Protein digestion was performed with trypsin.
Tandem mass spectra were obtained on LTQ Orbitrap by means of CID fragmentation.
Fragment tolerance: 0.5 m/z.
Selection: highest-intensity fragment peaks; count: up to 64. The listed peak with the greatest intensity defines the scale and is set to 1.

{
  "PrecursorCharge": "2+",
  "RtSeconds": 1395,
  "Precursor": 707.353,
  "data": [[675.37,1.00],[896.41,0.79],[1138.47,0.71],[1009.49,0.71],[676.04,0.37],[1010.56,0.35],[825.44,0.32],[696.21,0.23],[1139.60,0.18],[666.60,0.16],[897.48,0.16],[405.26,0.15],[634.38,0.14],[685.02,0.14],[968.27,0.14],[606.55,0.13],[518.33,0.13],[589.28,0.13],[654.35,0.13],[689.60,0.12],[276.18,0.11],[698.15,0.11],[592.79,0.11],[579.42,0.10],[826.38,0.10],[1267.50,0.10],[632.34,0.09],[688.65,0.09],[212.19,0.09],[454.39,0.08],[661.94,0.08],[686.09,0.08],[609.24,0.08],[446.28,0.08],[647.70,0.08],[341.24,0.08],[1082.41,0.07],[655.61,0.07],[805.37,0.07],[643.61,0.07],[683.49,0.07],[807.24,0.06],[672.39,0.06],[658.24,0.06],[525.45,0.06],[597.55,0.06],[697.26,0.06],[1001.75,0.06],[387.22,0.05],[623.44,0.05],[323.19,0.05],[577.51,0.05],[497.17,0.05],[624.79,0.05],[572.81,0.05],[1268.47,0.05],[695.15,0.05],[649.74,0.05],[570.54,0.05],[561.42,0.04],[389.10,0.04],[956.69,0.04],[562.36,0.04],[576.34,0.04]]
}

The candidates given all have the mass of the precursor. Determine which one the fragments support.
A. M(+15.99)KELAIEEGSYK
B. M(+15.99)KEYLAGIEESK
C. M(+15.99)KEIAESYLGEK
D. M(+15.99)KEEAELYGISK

Selected: C, M(+15.99)KEIAESYLGEK. How many b and y ions match? 11 for A, 7 for B, 15 for C and 7 for D.

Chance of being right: 99%
Peak annotations:
y4	446.28
y5	609.24
y6	696.21
y7	825.44
y8	896.41
y9	1009.49
y10	1138.47
b3	405.26
b4	518.33
b5	589.28
b7	805.37
b8	968.27
b11	1267.50
y7-H2O	807.24
b3-H2O	387.22
y2 or b2	276.18
p-H2O++	698.15
y6 iso1	697.26
y7 iso1	826.38
y8 iso1	897.48
y9 iso1	1010.56
y10 iso1	1139.60
b11 iso1	1268.47